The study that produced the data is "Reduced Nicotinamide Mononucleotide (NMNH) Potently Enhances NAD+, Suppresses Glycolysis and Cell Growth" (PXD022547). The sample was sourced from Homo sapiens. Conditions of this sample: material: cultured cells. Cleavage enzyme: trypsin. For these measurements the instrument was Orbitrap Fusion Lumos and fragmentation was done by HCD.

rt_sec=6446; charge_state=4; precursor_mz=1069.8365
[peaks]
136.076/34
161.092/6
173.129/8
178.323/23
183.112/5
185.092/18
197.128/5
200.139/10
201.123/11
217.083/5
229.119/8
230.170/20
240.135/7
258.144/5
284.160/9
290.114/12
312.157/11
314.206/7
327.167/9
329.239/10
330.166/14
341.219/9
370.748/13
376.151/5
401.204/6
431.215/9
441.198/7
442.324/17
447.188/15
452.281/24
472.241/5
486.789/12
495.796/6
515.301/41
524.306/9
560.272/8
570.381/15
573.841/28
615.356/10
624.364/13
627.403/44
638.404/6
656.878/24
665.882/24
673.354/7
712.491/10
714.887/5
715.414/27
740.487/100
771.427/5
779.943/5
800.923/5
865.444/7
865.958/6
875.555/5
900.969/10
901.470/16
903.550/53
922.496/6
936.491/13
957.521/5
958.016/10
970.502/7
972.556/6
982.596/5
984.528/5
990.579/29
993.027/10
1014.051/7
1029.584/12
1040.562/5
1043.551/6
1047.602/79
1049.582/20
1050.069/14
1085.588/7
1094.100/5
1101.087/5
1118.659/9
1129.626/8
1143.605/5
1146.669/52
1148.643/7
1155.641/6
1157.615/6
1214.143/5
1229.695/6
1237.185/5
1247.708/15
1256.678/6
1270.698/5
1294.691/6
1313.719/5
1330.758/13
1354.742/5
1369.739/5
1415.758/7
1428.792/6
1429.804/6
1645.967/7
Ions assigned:
mz,ion
161.092,y2
970.502,y9
1428.792,y11
1094.100,y19++
1129.626,y20++
329.239,b1
442.324,b2
570.381,b3
627.403,b4
740.487,b5
903.550,b6
990.579,b7
1047.602,b8
1146.669,b9
1247.708,b10
1148.643,b29+++
1049.582,y18-H2O++
1050.069,y18-NH3++
1085.588,y19-NH3++
1029.584,b8-H2O
1229.695,b10-H2O
1330.758,b11-H2O
1429.804,b12-H2O
712.491,a5
875.555,a6
173.129,internal-VT-CO
183.112,internal-VT-H2O
201.123,internal-VT
217.083,internal-DT
229.119,internal-VE
240.135,internal-GVT-H2O
258.144,internal-GVT
312.157,internal-TVE-H2O
330.166,internal-TVE
376.151,internal-PDY
401.204,internal-DTLA
431.215,internal-TTVE
447.188,internal-PDYA
560.272,internal-PDYAI
673.354,internal-PDYAIL
136.076,imm(Y)
230.170,intact tag
Best hit: (tmt)-VIQGLYSGVTTVELDTLAAETAATLTTK(tmt)HPDYAILAA (confidence 90%)
Modified residues: a TMT 6/10/11-plex tag on the N-terminus and a TMT 6/10/11-plex tag on K28; Elemental formula: C187[13C]8H317N43[15N]2O61; Calculated mass: 4275.3296 Da; Error: -3.0 ppm; Explained intensity: 56%; Bond coverage: 16 of 36; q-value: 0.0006; Protein match: Ribonucleoside-diphosphate reductase large subunit (RRM1, P23921); Protein positions: 43-79; Protein's organism: Homo sapiens; Observed mass: 4275.317 Da; Peptide ends: one end was not made by the enzyme; Residues whose order the peaks leave open: T11-L17, A19-T26, T27-K28, P30-L35